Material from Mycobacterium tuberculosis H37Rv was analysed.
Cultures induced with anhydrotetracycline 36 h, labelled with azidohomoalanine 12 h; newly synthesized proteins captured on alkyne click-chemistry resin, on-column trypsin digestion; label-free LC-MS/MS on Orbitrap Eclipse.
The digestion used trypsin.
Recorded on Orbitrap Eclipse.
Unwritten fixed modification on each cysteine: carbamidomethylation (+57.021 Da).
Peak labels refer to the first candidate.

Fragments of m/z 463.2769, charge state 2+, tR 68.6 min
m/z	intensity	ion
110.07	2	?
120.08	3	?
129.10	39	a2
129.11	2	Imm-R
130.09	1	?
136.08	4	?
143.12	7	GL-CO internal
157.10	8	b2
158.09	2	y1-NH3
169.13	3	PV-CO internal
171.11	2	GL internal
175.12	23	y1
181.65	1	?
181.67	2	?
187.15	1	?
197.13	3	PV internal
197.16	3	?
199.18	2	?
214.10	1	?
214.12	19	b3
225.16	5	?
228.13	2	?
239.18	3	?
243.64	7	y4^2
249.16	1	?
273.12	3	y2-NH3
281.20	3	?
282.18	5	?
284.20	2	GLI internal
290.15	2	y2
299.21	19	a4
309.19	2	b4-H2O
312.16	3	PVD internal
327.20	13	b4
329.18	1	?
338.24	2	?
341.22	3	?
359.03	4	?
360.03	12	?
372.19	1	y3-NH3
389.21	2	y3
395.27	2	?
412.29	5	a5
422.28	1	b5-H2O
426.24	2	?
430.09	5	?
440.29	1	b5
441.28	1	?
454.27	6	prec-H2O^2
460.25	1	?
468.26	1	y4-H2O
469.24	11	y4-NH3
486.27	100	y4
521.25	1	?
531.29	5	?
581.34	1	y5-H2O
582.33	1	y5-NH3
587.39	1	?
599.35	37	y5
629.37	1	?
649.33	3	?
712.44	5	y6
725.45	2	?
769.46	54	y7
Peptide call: GVGLIPVDR, probability 99%
Modifications: none
Backbone bonds with an ion: 7 of 8
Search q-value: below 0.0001
From protein: Phenylalanine--tRNA ligase beta subunit (pheT, P9WFU1)
Organism: Mycobacterium tuberculosis